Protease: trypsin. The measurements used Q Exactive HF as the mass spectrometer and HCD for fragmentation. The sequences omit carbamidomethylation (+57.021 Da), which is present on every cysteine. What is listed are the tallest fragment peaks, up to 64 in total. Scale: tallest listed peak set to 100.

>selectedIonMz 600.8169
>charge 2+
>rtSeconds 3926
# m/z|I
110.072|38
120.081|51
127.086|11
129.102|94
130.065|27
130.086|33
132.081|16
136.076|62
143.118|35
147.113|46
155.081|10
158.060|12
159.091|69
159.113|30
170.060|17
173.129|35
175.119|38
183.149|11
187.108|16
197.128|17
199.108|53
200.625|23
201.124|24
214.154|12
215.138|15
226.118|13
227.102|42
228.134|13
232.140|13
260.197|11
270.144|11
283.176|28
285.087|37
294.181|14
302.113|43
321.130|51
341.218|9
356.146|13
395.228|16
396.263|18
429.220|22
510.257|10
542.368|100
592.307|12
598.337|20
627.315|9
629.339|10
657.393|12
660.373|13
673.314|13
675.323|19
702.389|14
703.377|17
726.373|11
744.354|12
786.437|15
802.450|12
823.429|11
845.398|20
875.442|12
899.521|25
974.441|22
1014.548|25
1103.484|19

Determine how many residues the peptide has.
Its length is 10 residues.

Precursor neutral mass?
Taking the proton mass 1.00728 off the m/z and then multiplying by 2 gives 1199.619 Da.

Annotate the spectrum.
147.113 is y1, 260.197 is y2, 542.368 is y5, 657.393 is y6, 786.437 is y7, 899.521 is y8, 1014.548 is y9, 302.113 is b2, 129.102 is y1-H2O, 130.086 is y1-NH3, 592.307 is precursor-NH3²⁺, 283.176 is internal PGK, 396.263 is internal PGKL, 159.091 is immonium W

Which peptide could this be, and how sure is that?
{"WDIEDPGKLK": "99%"}

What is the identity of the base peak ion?
The m/z 542.368 peak is y5, meaning the last 5 residues (PGKLK), charge 1+.

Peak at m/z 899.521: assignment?
The peak at m/z 899.521 comes from y8, that is, the last 8 residues (IEDPGKLK), charge 1+.

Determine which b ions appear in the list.
b2.